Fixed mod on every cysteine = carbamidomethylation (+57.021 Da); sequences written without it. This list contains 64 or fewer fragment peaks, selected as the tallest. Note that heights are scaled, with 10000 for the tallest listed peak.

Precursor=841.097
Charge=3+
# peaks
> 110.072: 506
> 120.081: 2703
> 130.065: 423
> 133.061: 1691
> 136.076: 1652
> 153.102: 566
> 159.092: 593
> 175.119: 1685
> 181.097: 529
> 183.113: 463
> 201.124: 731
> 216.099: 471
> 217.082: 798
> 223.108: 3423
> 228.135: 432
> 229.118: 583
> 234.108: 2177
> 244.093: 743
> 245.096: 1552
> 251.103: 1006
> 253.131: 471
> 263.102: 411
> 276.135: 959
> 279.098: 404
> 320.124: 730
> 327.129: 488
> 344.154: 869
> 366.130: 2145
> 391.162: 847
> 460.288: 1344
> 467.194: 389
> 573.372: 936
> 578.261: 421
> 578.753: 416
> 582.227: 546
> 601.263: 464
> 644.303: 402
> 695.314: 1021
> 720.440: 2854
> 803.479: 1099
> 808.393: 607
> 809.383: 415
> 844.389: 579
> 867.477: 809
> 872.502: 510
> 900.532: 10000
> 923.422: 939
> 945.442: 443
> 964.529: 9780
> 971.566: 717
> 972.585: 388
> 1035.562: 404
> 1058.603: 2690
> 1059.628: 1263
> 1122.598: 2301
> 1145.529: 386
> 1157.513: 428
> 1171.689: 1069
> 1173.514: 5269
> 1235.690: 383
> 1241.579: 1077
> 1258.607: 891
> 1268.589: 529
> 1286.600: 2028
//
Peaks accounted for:
* 175.12 = y1 +R
* 460.29 = y4 +SVV
* 573.37 = y5 +L
* 720.44 = y6 +F
* 867.48 = y7 +M[+15.9949]
* 964.53 = y8 +P
* 1035.56 = y9 +A
* 1122.60 = y10 +S
* 1235.69 = y11 +L
* 251.10 = b2 +SY
* 366.13 = b3 +D
* 844.39 = b7
* 1173.51 = b10 +TNN
* 1286.60 = b11 +L
* 803.48 = y7-CH4SO
* 900.53 = y8-CH4SO
* 971.57 = y9-CH4SO
* 1058.60 = y10-CH4SO
* 1171.69 = y11-CH4SO
* 578.26 = b10-H2O^2+
* 578.75 = b10-NH3^2+
* 1268.59 = b11-H2O
* 223.11 = a2
* 1145.53 = a10
* 1258.61 = a11
* 183.11 = internal LS-H2O
* 201.12 = internal LS
* 216.10 = internal TN
* 228.14 = internal NL
* 229.12 = internal DL
* 245.10 = internal PM[+15.9949]
* 279.10 = internal YD
* 110.07 = immonium H
* 120.08 = immonium F
* 136.08 = immonium Y
Putative IDs: {"SYDLLDHTNNLLSAPM[+15.9949]FLSVVR": "high, 99%"}
Mods: oxidation on M16; Molecular formula: C112H177N29O35S; Monoisotopic mass: 2520.2683 Da; Bonds covered: 13 of 21; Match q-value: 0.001; Observed mass: 2520.269 Da; Cleavage: one end was not made by the enzyme; Order not shown by the fragments: S1-Y2, L4-H7, T8-N10, S19-V21

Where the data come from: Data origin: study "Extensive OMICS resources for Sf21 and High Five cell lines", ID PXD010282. Species in the dataset: Spodoptera frugiperda and Trichoplusia ni. Recorded for this sample: strain: Sf21; material: cells; extract: tryptic peptides, high pH reversed-phase prefractionated; method: MaxQuant Andromeda peak list, HCD FTMS. The digesting enzyme was trypsin. Charge deconvolution was applied to those fragments whose charge was readable.